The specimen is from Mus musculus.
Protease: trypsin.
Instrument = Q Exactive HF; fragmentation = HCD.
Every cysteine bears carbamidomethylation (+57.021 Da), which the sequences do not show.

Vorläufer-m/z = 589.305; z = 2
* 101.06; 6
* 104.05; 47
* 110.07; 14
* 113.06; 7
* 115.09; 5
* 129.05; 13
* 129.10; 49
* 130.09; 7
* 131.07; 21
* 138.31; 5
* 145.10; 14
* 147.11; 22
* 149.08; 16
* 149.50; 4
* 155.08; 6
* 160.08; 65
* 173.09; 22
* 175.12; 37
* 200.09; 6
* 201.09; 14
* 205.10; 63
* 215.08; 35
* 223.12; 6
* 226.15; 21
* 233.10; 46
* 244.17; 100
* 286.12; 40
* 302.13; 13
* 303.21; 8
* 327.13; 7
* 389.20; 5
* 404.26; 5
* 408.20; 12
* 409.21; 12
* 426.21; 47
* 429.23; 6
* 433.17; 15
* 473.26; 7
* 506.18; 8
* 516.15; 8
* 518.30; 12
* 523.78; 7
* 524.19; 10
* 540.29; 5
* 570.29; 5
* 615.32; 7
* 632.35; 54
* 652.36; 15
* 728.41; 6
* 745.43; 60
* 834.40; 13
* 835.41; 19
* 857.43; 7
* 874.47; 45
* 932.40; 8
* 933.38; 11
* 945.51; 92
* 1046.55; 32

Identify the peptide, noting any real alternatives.
- MTAELNNTKR	99%

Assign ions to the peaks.
104.05,M immonium
145.10,int TA-CO
155.08,int TA-H2O
173.09,int TA
175.12,y1
201.09,int AE
205.10,a2
215.08,b2-H2O
233.10,b2
286.12,b3-H2O
302.13,int TAE
303.21,y2
404.26,y3
429.23,y7-NH3++
433.17,b4
473.26,y8++
518.30,y4
523.78,y9++
615.32,y5-NH3
632.35,y5
728.41,y6-NH3
745.43,y6
857.43,y7-NH3
874.47,y7
945.51,y8
1046.55,y9

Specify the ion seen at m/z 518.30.
The signal at m/z 518.30 is annotated y4: the last 4 residues (NTKR), charge 1+.

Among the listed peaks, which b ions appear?
b2 and b4.